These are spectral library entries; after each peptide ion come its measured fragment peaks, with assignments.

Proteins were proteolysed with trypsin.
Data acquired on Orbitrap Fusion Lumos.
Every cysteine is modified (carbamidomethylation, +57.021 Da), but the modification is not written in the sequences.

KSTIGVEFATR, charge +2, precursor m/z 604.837
> 110.071;213
> 120.081;91 immonium F
> 129.102;999
> 130.086;208
> 136.076;341
> 147.113;389
> 159.113;256
> 171.113;57
> 173.128;96
> 175.119;231 y1
> 185.092;72
> 185.165;79
> 187.107;136
> 197.129;59
> 198.124;99 b2-H2O
> 199.107;59 b2-NH3
> 201.123;82
> 215.139;56
> 216.134;76 b2
> 217.082;82
> 226.120;66
> 240.134;60
> 244.130;60
> 246.180;67
> 247.145;129
> 256.131;73
> 260.197;122
> 265.119;167
> 289.162;93
> 293.113;182
> 360.230;125
> 408.226;94
> 408.727;176
> 459.298;84
> 475.223;58
> 494.274;100 y4
> 586.318;112
> 587.307;151
> 590.251;62
> 595.299;57
> 596.323;86 precursor-NH3 2+
> 623.314;110 y5
> 678.383;76
> 679.381;142
> 691.300;104
> 692.306;167
> 722.370;81
> 749.325;58
> 750.322;87
> 779.405;692 y7
> 789.379;79
> 805.392;85
> 815.435;72
> 816.439;117
> 892.492;226 y8
> 915.511;76
> 920.429;81
> 930.425;86
> 975.514;58
> 993.536;471 y9
> 1021.463;128
> 1044.540;56
> 1062.556;102 y10-H2O
> 1080.567;709 y10
Confidence: almost certain, 99%